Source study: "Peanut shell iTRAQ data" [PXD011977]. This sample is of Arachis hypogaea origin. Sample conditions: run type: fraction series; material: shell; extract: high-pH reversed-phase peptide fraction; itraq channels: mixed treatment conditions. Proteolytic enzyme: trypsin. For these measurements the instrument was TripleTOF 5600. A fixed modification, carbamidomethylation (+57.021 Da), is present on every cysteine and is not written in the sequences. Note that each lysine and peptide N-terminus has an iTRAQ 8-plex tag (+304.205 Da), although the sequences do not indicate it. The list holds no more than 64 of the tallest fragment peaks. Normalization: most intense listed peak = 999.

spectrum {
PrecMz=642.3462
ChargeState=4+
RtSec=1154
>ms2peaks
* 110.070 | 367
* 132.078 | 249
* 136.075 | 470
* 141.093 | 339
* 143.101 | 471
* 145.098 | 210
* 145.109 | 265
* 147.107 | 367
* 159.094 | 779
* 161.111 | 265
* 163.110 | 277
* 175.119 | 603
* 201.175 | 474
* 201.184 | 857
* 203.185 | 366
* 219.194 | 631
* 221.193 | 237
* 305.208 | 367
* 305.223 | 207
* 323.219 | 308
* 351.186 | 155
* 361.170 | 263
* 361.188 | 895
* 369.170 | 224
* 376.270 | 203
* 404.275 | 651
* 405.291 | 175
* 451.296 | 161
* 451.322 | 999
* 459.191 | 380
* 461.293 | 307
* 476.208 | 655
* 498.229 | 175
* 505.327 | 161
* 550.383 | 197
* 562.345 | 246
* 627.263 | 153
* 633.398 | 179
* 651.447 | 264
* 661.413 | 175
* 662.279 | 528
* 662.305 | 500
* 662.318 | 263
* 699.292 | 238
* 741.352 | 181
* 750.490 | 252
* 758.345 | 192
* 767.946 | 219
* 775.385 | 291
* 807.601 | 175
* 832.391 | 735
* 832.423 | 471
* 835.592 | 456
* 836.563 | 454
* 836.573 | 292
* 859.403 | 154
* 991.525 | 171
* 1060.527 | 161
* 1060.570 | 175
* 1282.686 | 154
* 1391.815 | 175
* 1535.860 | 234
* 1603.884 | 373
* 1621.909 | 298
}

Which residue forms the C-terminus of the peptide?
Arginine [R].

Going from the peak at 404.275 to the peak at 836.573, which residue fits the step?
The spacing of 432.298 matches lysine (K) with an iTRAQ 8-plex tag, whose residue mass is 432.300.

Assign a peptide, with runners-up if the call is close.
VKPPSSESNSIGIWN(+0.98)GER
Conf.: near certain, 98%

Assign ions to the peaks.
175.119 y1 | 361.188 y3 | 476.208 y4 | 662.279 y5 | 775.385 y6 | 832.391 y7 | 404.275 b1 | 836.573 b2 | 767.946 b9++ | 1621.909 b10 | 459.191 y4-NH3 | 758.345 y6-NH3 | 1603.884 b10-H2O | 159.094 W immonium